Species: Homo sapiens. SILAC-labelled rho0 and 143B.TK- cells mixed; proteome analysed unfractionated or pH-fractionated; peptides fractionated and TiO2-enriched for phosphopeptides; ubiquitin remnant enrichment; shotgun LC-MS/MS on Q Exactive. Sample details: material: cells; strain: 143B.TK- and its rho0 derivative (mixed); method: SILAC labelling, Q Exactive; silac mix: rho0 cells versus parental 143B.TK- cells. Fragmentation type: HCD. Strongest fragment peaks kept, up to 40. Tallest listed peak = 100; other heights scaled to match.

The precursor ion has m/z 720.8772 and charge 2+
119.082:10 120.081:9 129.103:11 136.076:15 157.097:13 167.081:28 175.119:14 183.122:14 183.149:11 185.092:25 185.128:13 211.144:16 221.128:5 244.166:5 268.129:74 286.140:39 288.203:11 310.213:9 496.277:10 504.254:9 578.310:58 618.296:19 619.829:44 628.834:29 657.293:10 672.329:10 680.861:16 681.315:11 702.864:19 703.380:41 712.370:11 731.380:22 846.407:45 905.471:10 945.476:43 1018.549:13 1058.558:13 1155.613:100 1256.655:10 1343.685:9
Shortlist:
#1 PSTPLVDLNSNQR	99%
Modifications: none; Elemental formula: C60H101N19O22; Explained intensity: 75%; From protein: Phosphoinositide 3-kinase regulatory subunit 4 (PIK3R4, Q99570); Protein positions: 218-230; Protein's organism: Homo sapiens; Measured neutral mass: 1439.740 Da
Fragment assignments: y1+ +R (175.119); y4+ +SNQ (504.254); y5+ +N (618.296); y6+ +L (731.380); y7+ +D (846.407); y8+ +V (945.476); y9+ +L (1058.558); y10+ +P (1155.613); y10++ (578.310); y11+ +T (1256.655); y11++ (628.834); y12+ +S (1343.685); b2+ +PS (185.092); b3+ +T (286.140); b5+ +PL (496.277); y11-H2O++ (619.829); b2-H2O+ (167.081); b3-H2O+ (268.129); a2+ (157.097); prec-NH3++ (712.370); internal PL-CO (183.149); internal PL (211.144); internal PLV (310.213)